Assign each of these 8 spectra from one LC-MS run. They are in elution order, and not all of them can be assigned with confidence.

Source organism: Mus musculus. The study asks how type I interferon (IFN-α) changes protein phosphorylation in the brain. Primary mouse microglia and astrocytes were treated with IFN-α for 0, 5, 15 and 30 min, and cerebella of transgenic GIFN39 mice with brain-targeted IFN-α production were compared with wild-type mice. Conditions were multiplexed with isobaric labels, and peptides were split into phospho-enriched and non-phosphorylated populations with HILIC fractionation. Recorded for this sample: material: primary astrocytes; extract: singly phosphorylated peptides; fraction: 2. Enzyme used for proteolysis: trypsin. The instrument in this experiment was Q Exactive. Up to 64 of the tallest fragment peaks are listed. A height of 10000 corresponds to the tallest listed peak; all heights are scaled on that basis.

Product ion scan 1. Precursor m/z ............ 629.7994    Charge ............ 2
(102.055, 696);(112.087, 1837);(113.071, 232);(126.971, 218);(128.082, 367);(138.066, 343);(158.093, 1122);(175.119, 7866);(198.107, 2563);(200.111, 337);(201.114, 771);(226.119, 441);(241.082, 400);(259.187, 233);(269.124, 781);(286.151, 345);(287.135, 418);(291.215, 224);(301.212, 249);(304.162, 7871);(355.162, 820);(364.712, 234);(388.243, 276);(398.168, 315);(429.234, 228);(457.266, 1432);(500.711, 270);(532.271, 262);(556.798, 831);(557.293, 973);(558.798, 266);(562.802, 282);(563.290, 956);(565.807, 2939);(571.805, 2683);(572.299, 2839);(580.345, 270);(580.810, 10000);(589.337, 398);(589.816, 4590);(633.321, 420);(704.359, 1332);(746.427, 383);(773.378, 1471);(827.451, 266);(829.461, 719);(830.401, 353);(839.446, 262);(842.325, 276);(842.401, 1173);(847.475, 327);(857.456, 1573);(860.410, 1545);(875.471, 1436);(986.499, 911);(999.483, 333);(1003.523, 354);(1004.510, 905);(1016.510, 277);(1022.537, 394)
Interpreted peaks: y1 (175.119), y2 (304.162), y4 (532.271), y5 (633.321), y6 (704.359), b1 (301.212), b2 (388.243), y1-NH3 (158.093), y2-H2O (286.151), y2-NH3 (287.135), y7-H3PO4 (773.378), y8-H3PO4 (860.410), b3-H3PO4 (457.266), b5-H2O^2 (355.162), b6-H3PO4^2 (364.712), b7-H3PO4 (857.456), b7-H3PO4^2 (429.234), b8-H3PO4 (986.499), p-H3PO4^2 (580.810), immonium E (102.055), immonium R-NH3 (112.087)
Ranking:
1. (+144.10)-RSS(+79.97)ATVEER	0.98
Chemical formula: C44[13C]3H84N16[15N]O21P
Precursor neutral mass: 1257.584 Da

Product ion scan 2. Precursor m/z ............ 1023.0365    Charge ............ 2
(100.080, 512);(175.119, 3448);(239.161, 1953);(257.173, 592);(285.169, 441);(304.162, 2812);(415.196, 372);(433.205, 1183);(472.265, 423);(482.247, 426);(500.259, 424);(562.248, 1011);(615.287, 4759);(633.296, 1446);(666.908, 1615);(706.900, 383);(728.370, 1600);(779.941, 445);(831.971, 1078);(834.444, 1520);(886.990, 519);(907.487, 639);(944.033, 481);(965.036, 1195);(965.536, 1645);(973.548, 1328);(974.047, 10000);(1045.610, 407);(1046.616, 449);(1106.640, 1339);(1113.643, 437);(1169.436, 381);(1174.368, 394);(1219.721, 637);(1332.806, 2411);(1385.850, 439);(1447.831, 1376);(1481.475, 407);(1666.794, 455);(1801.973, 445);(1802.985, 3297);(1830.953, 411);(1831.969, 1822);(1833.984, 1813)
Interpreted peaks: y1 (175.119), y2 (304.162), y3 (433.205), y4 (562.248), y5 (834.444), y6 (1106.640), y7 (1219.721), y8 (1332.806), y8^2 (666.908), y9 (1447.831), y11^2 (831.971), y3-H2O (415.196), y10-NH3^2 (779.941), b2-H3PO4 (285.169), b4-H3PO4 (500.259), b5-H3PO4 (615.287), b6-H3PO4 (728.370), b8-H3PO4 (1113.643), b9-H3PO4 (1385.850), b12-H3PO4^2 (886.990), p-H3PO4^2 (974.047)
Ranking:
1. (+144.10)-S(+79.97)ASQDLIK(+144.10)K(+144.10)EEER	0.90
2. (+144.10)-SAS(+79.97)QDLIK(+144.10)K(+144.10)EEER	0.05
The peaks do not settle the modification site.
Chemical formula: C75[13C]9H146N22[15N]3O31P
Precursor neutral mass: 2044.058 Da

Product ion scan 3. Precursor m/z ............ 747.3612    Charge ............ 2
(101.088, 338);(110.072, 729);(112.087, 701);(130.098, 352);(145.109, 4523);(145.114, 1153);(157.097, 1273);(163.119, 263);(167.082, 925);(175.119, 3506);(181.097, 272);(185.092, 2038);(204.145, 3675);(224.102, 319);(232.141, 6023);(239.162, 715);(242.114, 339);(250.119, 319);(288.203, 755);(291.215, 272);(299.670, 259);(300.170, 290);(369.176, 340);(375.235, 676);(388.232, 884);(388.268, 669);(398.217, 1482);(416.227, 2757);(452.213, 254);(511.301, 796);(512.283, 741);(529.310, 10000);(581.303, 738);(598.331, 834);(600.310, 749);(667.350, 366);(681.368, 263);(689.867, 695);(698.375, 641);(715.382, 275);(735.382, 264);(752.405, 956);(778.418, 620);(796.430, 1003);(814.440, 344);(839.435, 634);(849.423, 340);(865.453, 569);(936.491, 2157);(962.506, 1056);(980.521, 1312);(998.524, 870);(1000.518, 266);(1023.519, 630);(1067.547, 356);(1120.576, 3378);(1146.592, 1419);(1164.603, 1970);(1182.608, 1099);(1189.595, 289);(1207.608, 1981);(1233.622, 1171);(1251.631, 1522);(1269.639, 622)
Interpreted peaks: y1 (175.119), y2 (288.203), y3 (375.235), y5 (529.310), b1 (232.141), b3 (416.227), b5 (600.310), y5-H2O (511.301), y5-NH3 (512.283), y6-H3PO4 (598.331), y6-H3PO4^2 (299.670), y8-H3PO4 (796.430), y10-H3PO4 (980.521), y11-H3PO4 (1067.547), y12-H3PO4 (1164.603), b3-H2O (398.217), a1 (204.145), a3 (388.232), p-H3PO4^2 (698.375), internal PS-CO (157.097), internal PS-H2O (167.082), internal PS (185.092), internal PGS-H2O (224.102), internal PGS (242.114), internal PSPS (369.176), immonium R-NH3 (112.087), intact tag (145.109)
Ranking:
1. (+144.10)-SPSPSPTS(+79.97)PGSLR	0.98
Chemical formula: C57[13C]3H101N17[15N]O24P
Precursor neutral mass: 1492.708 Da

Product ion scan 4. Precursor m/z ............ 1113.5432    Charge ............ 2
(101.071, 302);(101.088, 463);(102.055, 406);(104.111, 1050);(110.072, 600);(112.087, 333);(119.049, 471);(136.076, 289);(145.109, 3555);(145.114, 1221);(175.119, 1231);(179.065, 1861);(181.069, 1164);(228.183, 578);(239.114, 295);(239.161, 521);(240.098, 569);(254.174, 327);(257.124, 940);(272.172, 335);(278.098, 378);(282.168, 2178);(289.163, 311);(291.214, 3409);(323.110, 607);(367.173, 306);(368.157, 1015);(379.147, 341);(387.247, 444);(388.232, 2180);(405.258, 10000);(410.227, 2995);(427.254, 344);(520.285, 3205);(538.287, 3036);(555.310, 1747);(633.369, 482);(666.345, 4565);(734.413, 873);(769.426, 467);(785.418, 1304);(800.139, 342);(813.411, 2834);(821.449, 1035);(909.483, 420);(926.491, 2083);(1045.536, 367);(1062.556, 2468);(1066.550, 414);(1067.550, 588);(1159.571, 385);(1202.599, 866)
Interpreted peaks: y1 (291.214), y2 (405.258), y3 (520.285), y4 (633.369), y5 (734.413), y6 (821.449), y9 (1062.556), b1 (282.168), b2 (410.227), b3 (538.287), b4 (666.345), b5 (813.411), b6 (926.491), y2-H2O (387.247), y2-NH3 (388.232), y9-NH3 (1045.536), b8-H3PO4 (1066.550), a1 (254.174), a5 (785.418), internal QQ (257.124), immonium Q (101.071), immonium H (110.072), intact tag (145.109)
Ranking:
1. (+144.10)-HQQQFLAS(+79.97)PGSSTIDNK(+144.10)	0.99
Chemical formula: C87[13C]6H149N26[15N]2O33P
Precursor neutral mass: 2225.072 Da

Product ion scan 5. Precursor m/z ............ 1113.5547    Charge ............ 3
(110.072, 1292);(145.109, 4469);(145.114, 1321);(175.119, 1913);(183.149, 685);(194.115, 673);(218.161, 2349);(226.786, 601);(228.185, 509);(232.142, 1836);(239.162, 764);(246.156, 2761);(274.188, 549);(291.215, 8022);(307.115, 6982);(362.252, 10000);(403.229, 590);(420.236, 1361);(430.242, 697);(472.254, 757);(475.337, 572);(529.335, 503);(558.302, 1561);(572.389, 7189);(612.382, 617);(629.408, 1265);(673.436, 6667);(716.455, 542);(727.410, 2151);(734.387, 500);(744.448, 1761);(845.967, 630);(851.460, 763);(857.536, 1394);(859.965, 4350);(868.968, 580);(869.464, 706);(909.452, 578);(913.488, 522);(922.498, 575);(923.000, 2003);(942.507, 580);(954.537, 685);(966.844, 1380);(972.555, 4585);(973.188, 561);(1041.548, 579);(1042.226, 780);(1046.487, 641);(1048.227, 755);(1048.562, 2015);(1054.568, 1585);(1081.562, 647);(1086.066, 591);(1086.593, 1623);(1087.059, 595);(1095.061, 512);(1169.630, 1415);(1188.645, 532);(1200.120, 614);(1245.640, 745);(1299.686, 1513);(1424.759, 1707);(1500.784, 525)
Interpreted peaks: y1 (291.215), y2 (362.252), y3 (475.337), y4 (572.389), y5 (673.436), y11 (1299.686), b1 (246.156), b3 (472.254), b4 (744.448), b5 (857.536), b6 (972.555), b7 (1086.593), y1-NH3 (274.188), y15-H3PO4^2 (859.965), b6-H2O (954.537), b8-H2O (1169.630), b11-H3PO4 (1424.759), a1 (218.161), a4 (716.455), internal PEK(+144.10)L (612.382), internal PEK(+144.10)LD (727.410), intact tag (145.109)
Ranking:
1. (+144.10)-TPEK(+144.10)LDNTPAS(+79.97)PPRS(+79.97)PTEPSDTPIAK(+144.10)	0.45
2. (+144.10)-TPEK(+144.10)LDNT(+79.97)PASPPRS(+79.97)PTEPSDTPIAK(+144.10)	0.40
The peaks do not settle the modification site.
Precursor neutral mass: 3337.642 Da

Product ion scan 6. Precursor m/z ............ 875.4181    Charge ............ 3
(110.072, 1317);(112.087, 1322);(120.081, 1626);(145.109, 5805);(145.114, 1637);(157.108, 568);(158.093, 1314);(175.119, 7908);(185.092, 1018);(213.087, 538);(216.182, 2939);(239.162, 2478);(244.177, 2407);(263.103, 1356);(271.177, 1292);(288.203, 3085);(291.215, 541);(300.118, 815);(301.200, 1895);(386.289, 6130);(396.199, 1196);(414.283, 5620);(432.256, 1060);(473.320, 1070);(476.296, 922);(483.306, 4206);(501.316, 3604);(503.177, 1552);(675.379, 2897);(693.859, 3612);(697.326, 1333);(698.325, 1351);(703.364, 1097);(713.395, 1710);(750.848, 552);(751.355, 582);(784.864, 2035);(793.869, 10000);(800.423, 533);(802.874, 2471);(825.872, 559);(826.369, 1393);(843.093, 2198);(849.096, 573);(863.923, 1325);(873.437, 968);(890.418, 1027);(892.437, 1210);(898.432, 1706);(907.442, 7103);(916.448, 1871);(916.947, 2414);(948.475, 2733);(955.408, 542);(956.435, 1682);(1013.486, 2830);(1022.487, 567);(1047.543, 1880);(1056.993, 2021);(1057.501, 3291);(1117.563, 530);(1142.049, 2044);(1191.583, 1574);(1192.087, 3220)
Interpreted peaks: y1 (175.119), y2 (288.203), y4 (432.256), y7 (675.379), y10 (948.475), y11 (1047.543), y19^2 (956.435), b1 (244.177), b2 (301.200), b3 (414.283), b4 (501.316), b6 (713.395), b7 (800.423), y1-H2O (157.108), y1-NH3 (158.093), y2-NH3 (271.177), y9-H2O (873.437), y14-H3PO4^2 (693.859), y18-H3PO4^2 (863.923), y19-H3PO4^2 (907.442), y21-H3PO4^2 (1013.486), y22-H3PO4^2 (1056.993), y24-H3PO4^2 (1142.049), b4-H2O (483.306), a1 (216.182), a3 (386.289), a4 (473.320), internal SP (185.092), internal PD (213.087), internal SPD (300.118), immonium R-NH3 (112.087), intact tag (145.109), y22-H3PO4^2 M+1 (1057.501)
Ranking:
1. (+144.10)-VGLSPDSPAGDRNS(+79.97)VGSEGSVGSIR	0.98
Chemical formula: C101[13C]3H175N33[15N]O43P
Precursor neutral mass: 2623.232 Da

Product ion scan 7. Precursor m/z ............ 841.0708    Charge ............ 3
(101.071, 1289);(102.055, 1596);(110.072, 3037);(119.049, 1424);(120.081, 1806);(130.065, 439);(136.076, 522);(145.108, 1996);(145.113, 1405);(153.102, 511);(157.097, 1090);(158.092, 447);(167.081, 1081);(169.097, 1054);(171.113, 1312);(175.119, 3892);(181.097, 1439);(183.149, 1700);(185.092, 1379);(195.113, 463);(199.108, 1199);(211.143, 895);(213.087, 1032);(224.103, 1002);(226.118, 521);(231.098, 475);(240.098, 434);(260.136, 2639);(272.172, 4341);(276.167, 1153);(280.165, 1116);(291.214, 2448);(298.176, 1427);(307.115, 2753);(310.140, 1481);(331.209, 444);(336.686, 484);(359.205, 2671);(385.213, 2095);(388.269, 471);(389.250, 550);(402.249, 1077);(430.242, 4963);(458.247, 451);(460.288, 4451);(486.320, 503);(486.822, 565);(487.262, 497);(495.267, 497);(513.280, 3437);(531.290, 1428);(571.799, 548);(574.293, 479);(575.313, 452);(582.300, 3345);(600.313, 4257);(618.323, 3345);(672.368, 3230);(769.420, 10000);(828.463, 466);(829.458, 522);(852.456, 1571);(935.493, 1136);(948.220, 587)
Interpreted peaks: y1 (175.119), y2 (276.167), y3 (389.250), y4 (460.288), y5 (575.313), y6 (672.368), y6^2 (336.686), y7 (769.420), y7^2 (385.213), b1 (260.136), b2 (359.205), b3 (430.242), b4 (531.290), b5 (618.323), b7 (828.463), y1-NH3 (158.092), y8-H3PO4 (852.456), b4-H2O (513.280), b5-H2O (600.313), a2 (331.209), a3 (402.249), internal SP-CO (157.097), internal SP-H2O (167.081), internal VA (171.113), internal PT-H2O (181.097), internal PI-CO (183.149), internal SP (185.092), internal PP (195.113), internal PT (199.108), internal PI (211.143), internal PD (213.087), internal TE (231.098), internal SPI-H2O (280.165), internal SPI (298.176), internal PPD (310.140), immonium E (102.055), intact tag (145.108)
Ranking:
1. (+144.10)-DVATSPISPTENNTT(+79.97)PPDALTR	0.95
Chemical formula: C100[13C]3H170N28[15N]O42P
Precursor neutral mass: 2520.191 Da

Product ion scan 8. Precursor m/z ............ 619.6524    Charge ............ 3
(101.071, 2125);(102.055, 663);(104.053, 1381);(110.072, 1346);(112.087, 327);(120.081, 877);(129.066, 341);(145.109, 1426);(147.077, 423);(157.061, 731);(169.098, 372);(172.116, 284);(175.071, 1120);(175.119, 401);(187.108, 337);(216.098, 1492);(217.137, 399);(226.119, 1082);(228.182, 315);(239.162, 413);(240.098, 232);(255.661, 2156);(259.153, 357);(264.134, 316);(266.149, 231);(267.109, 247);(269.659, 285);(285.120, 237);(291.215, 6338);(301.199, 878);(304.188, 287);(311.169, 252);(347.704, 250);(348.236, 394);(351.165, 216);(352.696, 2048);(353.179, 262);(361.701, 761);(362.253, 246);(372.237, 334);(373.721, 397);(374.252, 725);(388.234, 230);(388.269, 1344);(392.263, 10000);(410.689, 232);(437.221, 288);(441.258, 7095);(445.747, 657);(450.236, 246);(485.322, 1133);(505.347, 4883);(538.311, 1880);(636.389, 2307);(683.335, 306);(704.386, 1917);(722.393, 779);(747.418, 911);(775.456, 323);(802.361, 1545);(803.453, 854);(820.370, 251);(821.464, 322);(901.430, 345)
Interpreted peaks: y1 (291.215), y2 (392.263), y3 (505.347), y4 (636.389), b1 (259.153), b2 (372.237), b6 (820.370), y2-H2O (374.252), y5-NH3 (747.418), y5-H2O^2 (373.721), b3-H3PO4 (441.258), b4-H3PO4 (538.311), b6-H3PO4 (722.393), b6-H2O (802.361), b7-H3PO4 (821.464), b7-H2O (901.430), internal SS-CO (147.077), internal SS-H2O (157.061), internal SV-H2O (169.098), internal SS (175.071), internal SV (187.108), internal SQ (216.098), immonium Q (101.071), immonium M (104.053), intact tag (145.109)
Ranking:
1. (+144.10)-NLS(+79.97)PPSVSSQMITK(+144.10)	0.99
Chemical formula: C71[13C]6H134N19[15N]2O27PS
Precursor neutral mass: 1855.935 Da